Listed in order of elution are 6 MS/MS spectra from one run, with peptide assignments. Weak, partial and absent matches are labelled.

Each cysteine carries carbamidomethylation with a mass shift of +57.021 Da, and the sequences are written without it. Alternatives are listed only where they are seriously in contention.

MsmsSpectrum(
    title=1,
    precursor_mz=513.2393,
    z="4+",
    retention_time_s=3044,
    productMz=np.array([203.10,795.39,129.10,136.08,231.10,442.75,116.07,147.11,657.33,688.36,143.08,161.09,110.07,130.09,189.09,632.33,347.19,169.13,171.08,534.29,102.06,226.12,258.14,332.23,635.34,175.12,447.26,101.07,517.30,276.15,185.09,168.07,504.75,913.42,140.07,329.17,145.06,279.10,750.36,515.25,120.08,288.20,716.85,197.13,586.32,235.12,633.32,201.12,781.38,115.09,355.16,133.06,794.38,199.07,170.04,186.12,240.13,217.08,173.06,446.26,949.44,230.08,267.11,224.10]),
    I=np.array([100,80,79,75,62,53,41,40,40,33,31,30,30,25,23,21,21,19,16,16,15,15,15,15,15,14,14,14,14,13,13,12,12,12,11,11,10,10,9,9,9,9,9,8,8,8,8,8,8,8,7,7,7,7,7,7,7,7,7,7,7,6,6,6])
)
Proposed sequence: STDGQEPHSVVYDTSN[Deamidated]GKK, probability 99%
Modifications: deamidation on N16 | Protein: Cordon-bleu protein-like 1 (COBLL1, Q53SF7) | Precursor neutral mass: 2048.928 Da
Fragment matches:
immonium Q	101.07
immonium E	102.06
immonium H	110.07
y1-H2O	129.10
y1-NH3	130.09
immonium Y	136.08
y1	147.11
a2	161.09
b2-H2O	171.08
b2	189.09
y3	332.23
int(QEP)	355.16
y4	447.26
y5	534.29
y6	635.34
y13^2	716.85
y7	750.36
y14^2	781.38
y8	913.42

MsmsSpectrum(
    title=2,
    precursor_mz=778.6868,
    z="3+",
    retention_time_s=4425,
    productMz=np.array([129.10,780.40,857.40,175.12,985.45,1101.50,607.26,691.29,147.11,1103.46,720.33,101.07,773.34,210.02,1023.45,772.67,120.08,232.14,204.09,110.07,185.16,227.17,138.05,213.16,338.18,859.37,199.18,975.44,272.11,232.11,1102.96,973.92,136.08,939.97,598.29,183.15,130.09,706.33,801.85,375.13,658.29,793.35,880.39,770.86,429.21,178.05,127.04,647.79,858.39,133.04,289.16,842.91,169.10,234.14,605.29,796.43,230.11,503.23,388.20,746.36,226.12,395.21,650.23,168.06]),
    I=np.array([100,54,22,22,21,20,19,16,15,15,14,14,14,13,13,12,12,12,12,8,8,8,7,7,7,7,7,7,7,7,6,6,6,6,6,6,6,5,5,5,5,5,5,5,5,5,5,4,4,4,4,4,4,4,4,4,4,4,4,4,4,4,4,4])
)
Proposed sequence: KCVDIDECTQVQHLCSQGR with an M+1 precursor, probability 90%
Modifications: only the fixed ones | Protein: Latent-transforming growth factor beta-binding protein 1 (LTBP1, Q14766) | Precursor neutral mass: 2333.039 Da (M+1 peak)
Fragment matches:
immonium Q	101.07
immonium H	110.07
immonium C(cam)	133.04
y1	175.12
y2	232.14
b2-NH3	272.11
int(CVD)	375.13
b3	388.20
y7^2	429.21
b4	503.23
y10-NH3^2	598.29
y5	607.26
y6	720.33
precursor-NH3^3	772.67
y13-NH3^2	793.35
y13^2	801.85
y7	857.40
y14^2	859.37
y8	985.45
y18^2	1102.96
b9-H2O	1103.46

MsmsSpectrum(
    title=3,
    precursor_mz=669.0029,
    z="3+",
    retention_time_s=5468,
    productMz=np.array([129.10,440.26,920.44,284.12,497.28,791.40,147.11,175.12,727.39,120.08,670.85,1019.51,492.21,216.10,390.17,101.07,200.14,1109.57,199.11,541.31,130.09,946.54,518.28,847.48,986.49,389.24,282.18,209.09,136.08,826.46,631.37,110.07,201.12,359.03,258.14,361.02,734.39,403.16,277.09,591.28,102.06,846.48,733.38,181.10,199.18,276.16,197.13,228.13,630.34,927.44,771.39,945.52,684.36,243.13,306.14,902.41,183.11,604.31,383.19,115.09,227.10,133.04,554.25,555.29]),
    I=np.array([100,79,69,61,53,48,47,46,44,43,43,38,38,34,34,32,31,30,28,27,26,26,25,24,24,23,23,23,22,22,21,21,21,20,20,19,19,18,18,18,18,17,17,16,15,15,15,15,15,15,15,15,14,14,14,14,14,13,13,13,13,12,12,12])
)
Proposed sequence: AKEQNLSSQVECLELEK, probability 99%
Modifications: only the fixed ones | Protein: Centromere protein F (CENPF, P49454) | Precursor neutral mass: 2003.987 Da
Fragment matches:
immonium Q	101.07
immonium E	102.06
y1-H2O	129.10
y1-NH3	130.09
immonium C(cam)	133.04
y1	147.11
b2-NH3	183.11
b2	200.14
y2-H2O	258.14
y2	276.16
y3	389.24
y4	518.28
b5-NH3	554.25
y5	631.37
b6	684.36
b7	771.39
y6	791.40
y7-H2O	902.41
y7	920.44
b9	986.49
y8	1019.51

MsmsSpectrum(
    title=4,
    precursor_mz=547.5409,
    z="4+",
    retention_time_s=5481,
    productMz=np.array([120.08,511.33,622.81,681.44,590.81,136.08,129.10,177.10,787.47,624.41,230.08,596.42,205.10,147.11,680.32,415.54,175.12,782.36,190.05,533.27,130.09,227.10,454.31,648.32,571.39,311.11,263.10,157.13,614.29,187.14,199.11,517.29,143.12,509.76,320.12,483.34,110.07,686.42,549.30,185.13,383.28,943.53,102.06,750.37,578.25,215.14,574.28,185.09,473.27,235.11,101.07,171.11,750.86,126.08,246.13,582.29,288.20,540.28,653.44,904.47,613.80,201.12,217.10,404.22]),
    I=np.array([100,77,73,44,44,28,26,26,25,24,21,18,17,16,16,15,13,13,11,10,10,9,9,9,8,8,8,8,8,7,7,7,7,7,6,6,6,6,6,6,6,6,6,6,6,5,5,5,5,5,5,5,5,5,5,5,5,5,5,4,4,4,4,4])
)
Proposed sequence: RILAGLGFDPEM[Oxidation]QNRPTQK, probability 99%
Modifications: oxidation on M12 | Protein: ATP-binding cassette sub-family F member 1 (ABCF1, Q8NE71) | Precursor neutral mass: 2186.134 Da
Fragment matches:
immonium Q	101.07
immonium E	102.06
immonium F	120.08
y1-H2O	129.10
y1-NH3	130.09
int(GL-CO)	143.12
y1	147.11
int(LA-CO)	157.13
int(GL)	171.11
int(GF-CO)	177.10
int(LA)	185.13
int(PT)	199.11
int(GF)	205.10
int(PE)	227.10
int(FD-CO)	235.11
int(FD)	263.10
int(GFD)	320.12
b3	383.28
y10^3	415.54
b4	454.31
y4	473.27
a5	483.34
y8^2	509.76
b5	511.33
y9^2	574.28
y10-CH4SO^2	590.81
a6	596.42
y10-H2O^2	613.80
y10-NH3^2	614.29
y10^2	622.81
b6	624.41
y11-CH4SO^2	648.32
a7	653.44
y11^2	680.32
b7	681.44
y13^2	782.36
b9	943.53

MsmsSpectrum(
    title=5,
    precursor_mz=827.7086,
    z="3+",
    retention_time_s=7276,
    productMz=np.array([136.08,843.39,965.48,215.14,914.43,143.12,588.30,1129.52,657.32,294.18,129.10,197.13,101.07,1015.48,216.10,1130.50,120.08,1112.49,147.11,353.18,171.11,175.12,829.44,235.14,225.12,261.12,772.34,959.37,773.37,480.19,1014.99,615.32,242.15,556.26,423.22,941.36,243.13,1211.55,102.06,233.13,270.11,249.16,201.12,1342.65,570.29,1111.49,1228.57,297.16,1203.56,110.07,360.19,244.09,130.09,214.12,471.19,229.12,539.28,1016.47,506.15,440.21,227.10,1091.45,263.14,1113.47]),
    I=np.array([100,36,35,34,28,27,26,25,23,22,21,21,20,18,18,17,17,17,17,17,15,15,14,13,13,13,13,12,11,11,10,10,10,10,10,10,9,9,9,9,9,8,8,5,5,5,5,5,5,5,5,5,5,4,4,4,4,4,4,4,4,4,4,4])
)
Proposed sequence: EIQDDM[Oxidation]QTLYVNTAADSFEFK, probability 99%
Modifications: oxidation on M6 | Protein: Structural maintenance of chromosomes flexible hinge domain-containing protein 1 (SMCHD1, A6NHR9) | Precursor neutral mass: 2480.104 Da
Fragment matches:
immonium Q	101.07
a1	102.06
immonium F	120.08
y1-H2O	129.10
y1-NH3	130.09
immonium Y	136.08
y1	147.11
int(VN)	214.12
a2	215.14
int(NT)	216.10
b2-H2O	225.12
int(YV-CO)	235.14
int(IQ)	242.15
b2	243.13
int(QD)	244.09
int(YV)	263.14
y2	294.18
b3-H2O	353.18
y3	423.22
int(QDDM[Oxidation])	506.15
y10-H2O^2	556.26
y4	570.29
y5	657.32
y6	772.34
y7	843.39
y8	914.43
b8-H2O	959.37
y9	1015.48
y10-H2O	1111.49
y10-NH3	1112.49
y10	1129.52
y11-NH3	1211.55
y11	1228.57

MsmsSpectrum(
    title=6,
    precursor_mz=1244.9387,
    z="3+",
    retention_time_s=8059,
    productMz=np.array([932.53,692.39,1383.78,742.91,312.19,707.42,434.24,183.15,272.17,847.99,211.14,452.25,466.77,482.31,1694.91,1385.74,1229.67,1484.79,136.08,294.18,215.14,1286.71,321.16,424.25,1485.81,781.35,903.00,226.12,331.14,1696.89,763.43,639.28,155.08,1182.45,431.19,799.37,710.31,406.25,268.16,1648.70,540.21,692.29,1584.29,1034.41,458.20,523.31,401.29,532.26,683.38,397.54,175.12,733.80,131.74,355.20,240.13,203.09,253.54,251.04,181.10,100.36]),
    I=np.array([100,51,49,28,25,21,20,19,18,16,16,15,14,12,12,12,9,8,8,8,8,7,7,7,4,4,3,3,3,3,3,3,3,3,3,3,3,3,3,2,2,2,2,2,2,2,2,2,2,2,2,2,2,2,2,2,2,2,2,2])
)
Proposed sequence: GSYSYVAAGSSGNDYDLMAQPITPGPSIPGAPQPIPR with an M+1 precursor, probability 80%; alternatively GSYSYVAAGSSGN[Deamidated]DYDLMAQPITPGPSIPGAPQPIPR, probability 5%
Either deamidation, or the instrument picked a heavier isotope.
Protein: Lysine-specific histone demethylase 1A (KDM1A, O60341) | Precursor neutral mass: 3731.794 Da (M+1 peak)
Fragment matches for the first candidate:
immonium Y	136.08
int(PG)	155.08
y1	175.12
int(PI-CO)	183.15
int(MA)	203.09
int(PI)	211.14
int(IT)	215.14
int(QP)	226.12
int(IPG)	268.16
y2	272.17
int(PIT-H2O)	294.18
int(PIT)	312.19
int(MAQ)	331.14
int(GPSI)	355.20
int(DLMA)	431.19
int(PGPSI)	452.25
y9^2	466.77
y4	482.31
y10^2	523.31
b5-H2O	540.21
b6-H2O	639.28
y14-H2O^2	683.38
y14^2	692.39
y6	707.42
b7-H2O	710.31
y15^2	742.91
b8-H2O	781.35
b8	799.37
y17^2	847.99
y18-H2O^2	903.00
y9	932.53
y13	1286.71
y14	1383.78

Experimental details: Species: Homo sapiens. Experimental condition: strain: primary erythroid progenitor (CFU-E) cells; material: whole cell lysate; clinical group: healthy donor; treatment: unstimulated, growth factor deprived; method: label-free LC-MS/MS, Q Exactive. Peptides were produced with trypsin as the protease. Fragmentation was done with HCD.